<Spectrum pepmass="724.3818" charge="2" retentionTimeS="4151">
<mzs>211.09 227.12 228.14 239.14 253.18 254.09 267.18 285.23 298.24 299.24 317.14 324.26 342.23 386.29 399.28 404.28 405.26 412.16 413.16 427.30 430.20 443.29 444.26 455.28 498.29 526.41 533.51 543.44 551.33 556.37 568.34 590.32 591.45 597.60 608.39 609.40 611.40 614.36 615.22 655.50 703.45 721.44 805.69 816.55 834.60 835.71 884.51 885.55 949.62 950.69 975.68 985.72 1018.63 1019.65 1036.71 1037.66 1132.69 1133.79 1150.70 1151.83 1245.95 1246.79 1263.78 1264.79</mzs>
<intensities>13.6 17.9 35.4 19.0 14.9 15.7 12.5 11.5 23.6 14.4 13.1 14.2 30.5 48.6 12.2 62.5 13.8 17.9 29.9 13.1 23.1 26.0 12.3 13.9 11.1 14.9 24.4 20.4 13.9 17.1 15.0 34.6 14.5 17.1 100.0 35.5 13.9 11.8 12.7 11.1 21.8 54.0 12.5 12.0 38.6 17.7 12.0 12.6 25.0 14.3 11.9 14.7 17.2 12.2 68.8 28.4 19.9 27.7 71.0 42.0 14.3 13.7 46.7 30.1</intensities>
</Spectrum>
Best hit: ALLNSDLIGFHTF
Confidence: near certain
Monoisotopic mass: 1446.7507 Da; Precursor mass error: -1.2 ppm; Peptide ends: one end was not made by the enzyme; Order not shown by the fragments: A1-L2, T12-F13
Fragment matches:
267.18: y2
298.24: b3
386.29: y3-H2O
404.28: y3
405.26: y3 13C
551.33: y4
608.39: y5
609.40: y5 13C
614.36: b6
703.45: y6-H2O
721.44: y6
816.55: y7-H2O
834.60: y7
835.71: y7 13C
949.62: y8
950.69: y8 13C
1018.63: y9-H2O
1019.65: y9-H2O 13C
1036.71: y9
1037.66: y9 13C
1132.69: y10-H2O
1150.70: y10
1151.83: y10 13C
1263.78: y11
1264.79: y11 13C

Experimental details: The analysed material came from Arabidopsis thaliana. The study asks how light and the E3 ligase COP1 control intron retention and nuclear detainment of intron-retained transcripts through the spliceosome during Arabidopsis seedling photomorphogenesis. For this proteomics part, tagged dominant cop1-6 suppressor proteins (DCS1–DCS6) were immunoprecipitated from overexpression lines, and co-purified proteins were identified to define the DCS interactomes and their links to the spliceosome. Sample conditions: genotype: DCS4 overexpression (Flag tag); treatment: immunoprecipitation bait DCS4 (Flag tag). The enzyme used for digestion was trypsin. Acquired on Orbitrap Fusion with HCD. Low-resolution MS/MS; allow 0.5 m/z on fragment masses.